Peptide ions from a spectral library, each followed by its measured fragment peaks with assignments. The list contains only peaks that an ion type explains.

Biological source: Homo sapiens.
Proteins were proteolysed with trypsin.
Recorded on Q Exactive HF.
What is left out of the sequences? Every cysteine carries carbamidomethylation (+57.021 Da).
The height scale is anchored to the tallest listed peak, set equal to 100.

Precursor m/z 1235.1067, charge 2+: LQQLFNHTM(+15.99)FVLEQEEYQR
175.12	34	y1
242.15	83	b2
353.18	21	b3-17
370.21	100	b3
466.24	36	y3
483.29	29	b4
595.28	38	y4
724.32	26	y5
852.38	44	y6
881.46	29	b7
981.42	51	y7
1094.51	83	y8
1105.52	24	y17-18^2+
1226.10	71	parent-18^2+
1226.59	43	parent-17^2+
1839.81	39	y14
1968.89	20	y15-18
Probability: 90%

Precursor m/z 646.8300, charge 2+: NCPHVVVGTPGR
175.12	22	y1
207.12	16	int PH-28
209.14	10	int HV-28
235.12	69	int PH
237.13	12	int HV
275.08	21	b2
312.17	13	y3-17
329.19	15	y3
334.19	18	int PHV
433.26	9	int PHVV
461.27	14	y9^2+
474.23	10	b9-17^2+
487.26	33	y5
492.16	8	b4-17
509.19	20	b4
509.79	16	y10^2+
580.26	13	a5
586.33	44	y6
608.26	18	b5
685.40	100	y7
784.47	80	y8
921.52	27	y9
Probability: 99%